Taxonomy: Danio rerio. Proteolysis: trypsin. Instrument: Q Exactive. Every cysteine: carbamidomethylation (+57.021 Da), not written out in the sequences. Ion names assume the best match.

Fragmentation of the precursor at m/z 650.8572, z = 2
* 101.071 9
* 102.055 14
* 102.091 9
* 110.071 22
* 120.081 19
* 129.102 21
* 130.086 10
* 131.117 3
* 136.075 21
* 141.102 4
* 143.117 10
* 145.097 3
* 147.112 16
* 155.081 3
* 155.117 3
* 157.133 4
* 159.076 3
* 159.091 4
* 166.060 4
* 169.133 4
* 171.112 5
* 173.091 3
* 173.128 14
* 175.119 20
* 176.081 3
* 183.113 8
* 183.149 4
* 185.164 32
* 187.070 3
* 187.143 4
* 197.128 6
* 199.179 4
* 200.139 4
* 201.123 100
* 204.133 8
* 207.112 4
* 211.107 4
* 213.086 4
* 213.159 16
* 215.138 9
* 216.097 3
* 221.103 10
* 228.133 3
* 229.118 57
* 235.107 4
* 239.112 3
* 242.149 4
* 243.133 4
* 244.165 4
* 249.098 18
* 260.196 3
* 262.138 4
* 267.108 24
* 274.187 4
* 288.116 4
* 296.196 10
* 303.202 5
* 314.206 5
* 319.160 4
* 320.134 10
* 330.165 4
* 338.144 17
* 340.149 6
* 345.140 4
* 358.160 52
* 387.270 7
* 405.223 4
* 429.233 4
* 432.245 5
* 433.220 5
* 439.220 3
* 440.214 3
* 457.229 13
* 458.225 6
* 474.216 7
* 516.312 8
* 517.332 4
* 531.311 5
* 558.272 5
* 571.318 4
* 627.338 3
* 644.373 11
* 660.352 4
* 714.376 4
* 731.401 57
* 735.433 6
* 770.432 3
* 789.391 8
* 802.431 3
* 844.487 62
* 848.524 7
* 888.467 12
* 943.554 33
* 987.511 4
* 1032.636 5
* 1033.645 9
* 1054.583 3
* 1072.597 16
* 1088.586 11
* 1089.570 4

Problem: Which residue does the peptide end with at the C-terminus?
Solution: R = arginine.

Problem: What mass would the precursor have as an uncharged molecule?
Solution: The neutral mass is 1299.700 Da, from (m/z − 1.00728) × 2.

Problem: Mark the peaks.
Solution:
175.119 → y1
274.187 → y2
387.270 → y3
516.312 → y4
644.373 → y5
731.401 → y6
844.487 → y7
943.554 → y8
1072.597 → y9
229.118 → b2
358.160 → b3
457.229 → b4
714.376 → y6-NH3
1054.583 → y9-H2O
211.107 → b2-H2O
340.149 → b3-H2O
439.220 → b4-H2O
201.123 → a2
330.165 → a3
429.233 → a4
185.164 → int VL-CO
213.159 → int VL
215.138 → int LE-CO
216.097 → int SQ
243.133 → int LE
345.140 → int SQE
458.225 → int LSQE
101.071 → Imm-Q
102.055 → Imm-E

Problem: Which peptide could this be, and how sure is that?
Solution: DLEVLSQEIVR
ID confidence: almost certain